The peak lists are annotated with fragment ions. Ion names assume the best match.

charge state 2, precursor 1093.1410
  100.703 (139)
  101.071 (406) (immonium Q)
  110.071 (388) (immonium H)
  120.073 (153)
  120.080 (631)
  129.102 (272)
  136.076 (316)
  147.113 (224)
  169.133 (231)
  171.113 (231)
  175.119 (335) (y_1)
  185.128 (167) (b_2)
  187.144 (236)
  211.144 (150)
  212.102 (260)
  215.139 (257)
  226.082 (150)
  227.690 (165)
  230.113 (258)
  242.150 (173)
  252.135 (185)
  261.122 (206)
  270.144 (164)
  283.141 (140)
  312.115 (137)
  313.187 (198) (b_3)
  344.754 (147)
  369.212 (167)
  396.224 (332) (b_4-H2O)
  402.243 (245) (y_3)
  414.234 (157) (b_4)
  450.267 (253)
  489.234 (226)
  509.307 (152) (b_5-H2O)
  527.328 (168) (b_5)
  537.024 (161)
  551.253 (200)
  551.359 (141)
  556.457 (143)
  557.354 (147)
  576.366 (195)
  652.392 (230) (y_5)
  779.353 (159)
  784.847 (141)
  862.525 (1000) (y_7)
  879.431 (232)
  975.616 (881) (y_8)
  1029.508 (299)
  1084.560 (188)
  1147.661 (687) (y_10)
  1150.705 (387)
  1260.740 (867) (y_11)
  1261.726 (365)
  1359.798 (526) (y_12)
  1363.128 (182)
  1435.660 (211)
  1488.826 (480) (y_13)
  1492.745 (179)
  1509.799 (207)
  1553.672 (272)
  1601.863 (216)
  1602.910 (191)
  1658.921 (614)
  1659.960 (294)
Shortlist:
1) LAQTLGLEVLGDIPLHLNIR	high, 99%
Modified residues: none
Elemental formula: C99H169N27O28
Precursor mass error: +2.0 ppm
Explained intensity: 41%
Cleavages seen: 13 of 19
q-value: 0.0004
Protein match: Iron-sulfur cluster transfer protein NUBPL (NUBPL, Q8TB37)
Location: 262-281
Organism: Homo sapiens
Measured neutral mass: 2184.267 Da
Residues whose order the peaks leave open: L1-A2, G6-L7, G11-D12, P14-L15, H16-L17, N18-I19

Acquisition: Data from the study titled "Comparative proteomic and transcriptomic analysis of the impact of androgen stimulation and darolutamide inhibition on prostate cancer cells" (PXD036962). The sample derives from Homo sapiens. Conditions of this sample: strain: VCaP; material: prostate cancer cell line. Proteolysis was carried out with trypsin. Peptides were fragmented with HCD and the spectra were recorded on Q Exactive Plus.